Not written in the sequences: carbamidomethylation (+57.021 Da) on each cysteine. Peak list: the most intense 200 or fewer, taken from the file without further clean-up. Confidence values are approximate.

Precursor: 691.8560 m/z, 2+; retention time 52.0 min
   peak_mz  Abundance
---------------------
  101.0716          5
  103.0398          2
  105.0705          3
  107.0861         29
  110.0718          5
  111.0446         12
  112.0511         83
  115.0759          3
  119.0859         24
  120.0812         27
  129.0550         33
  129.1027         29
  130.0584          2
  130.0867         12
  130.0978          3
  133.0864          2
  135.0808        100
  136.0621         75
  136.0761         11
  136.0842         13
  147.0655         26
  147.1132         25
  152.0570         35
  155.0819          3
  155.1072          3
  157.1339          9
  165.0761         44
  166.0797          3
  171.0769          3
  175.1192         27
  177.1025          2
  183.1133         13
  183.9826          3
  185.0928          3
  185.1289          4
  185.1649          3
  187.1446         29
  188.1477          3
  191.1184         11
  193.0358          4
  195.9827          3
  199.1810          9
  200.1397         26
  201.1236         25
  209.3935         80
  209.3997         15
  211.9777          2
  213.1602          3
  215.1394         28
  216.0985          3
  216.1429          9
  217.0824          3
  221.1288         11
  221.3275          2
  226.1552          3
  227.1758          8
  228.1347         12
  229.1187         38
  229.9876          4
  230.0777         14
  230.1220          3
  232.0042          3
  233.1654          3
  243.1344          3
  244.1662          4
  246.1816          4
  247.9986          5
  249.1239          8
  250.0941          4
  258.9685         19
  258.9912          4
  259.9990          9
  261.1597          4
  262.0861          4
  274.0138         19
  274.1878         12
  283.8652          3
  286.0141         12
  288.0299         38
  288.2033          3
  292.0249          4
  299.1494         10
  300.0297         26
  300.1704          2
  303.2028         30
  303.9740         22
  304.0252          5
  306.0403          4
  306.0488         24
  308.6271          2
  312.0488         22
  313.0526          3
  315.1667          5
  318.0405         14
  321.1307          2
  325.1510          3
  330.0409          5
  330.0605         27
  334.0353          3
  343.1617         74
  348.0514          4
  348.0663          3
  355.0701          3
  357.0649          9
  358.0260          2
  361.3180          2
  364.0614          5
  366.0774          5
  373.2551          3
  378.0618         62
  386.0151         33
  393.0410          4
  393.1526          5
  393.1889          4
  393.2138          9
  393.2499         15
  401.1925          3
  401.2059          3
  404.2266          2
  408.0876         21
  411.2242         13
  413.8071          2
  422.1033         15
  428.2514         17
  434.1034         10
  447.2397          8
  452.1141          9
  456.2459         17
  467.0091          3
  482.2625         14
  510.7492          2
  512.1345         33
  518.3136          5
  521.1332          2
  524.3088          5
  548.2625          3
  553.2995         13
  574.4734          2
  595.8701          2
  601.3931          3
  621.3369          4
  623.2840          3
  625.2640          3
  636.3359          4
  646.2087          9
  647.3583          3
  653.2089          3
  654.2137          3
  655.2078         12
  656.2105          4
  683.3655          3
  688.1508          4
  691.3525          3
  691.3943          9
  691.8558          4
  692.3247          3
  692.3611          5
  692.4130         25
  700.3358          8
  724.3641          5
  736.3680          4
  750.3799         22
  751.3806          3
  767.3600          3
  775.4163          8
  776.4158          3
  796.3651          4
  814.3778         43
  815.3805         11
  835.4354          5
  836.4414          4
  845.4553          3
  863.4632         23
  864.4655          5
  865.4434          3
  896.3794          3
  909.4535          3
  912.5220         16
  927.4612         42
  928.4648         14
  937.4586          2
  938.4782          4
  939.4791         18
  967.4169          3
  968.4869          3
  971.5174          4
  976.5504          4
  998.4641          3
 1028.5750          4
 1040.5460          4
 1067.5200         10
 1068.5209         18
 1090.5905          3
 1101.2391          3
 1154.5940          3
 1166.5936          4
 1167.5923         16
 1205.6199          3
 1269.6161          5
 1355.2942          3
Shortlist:
#1 LDNLLNM[Dioxidation]AYGVK: 0.90
Elemental formula: C60H99N15O20S; Calculated mass: 1381.6912 Da; Share of listed intensity explained: 19%; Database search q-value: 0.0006; Measured neutral mass: 1381.697 Da
Ions assigned: b3 (343.16); y7 (814.38); y8 (927.46); b2 (229.12); y3 (303.20); y1-H2O (129.10); y1 (147.11); a2 (201.12); a4 (428.25); b4 (456.25); y8 M+1 (928.46); y1-NH3 (130.09); y7 M+1 (815.38); imm Y (136.08); y6 (700.34); y11 (1269.62); a3 (315.17); precursor 2+ M+1 (692.36); precursor 2+ (691.86); y2 (246.18); y9 (1040.55); y10 (1154.59); b3-H2O (325.15); b2 M+1 (230.12)

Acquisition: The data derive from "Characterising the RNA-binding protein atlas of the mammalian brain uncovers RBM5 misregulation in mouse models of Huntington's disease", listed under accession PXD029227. Organism of origin: Mus musculus. Sample details: material: brain hemisphere dissociated cells; genotype: wild type (R6/2 littermate); treatment: UV cross-linked (254 nm); extract: oligo(dT) pull-down of RNA-bound peptides; method: Q Exactive HF, C18 nanoLC, DDA. Protease used: trypsin. The technique used to fragment the peptides was HCD.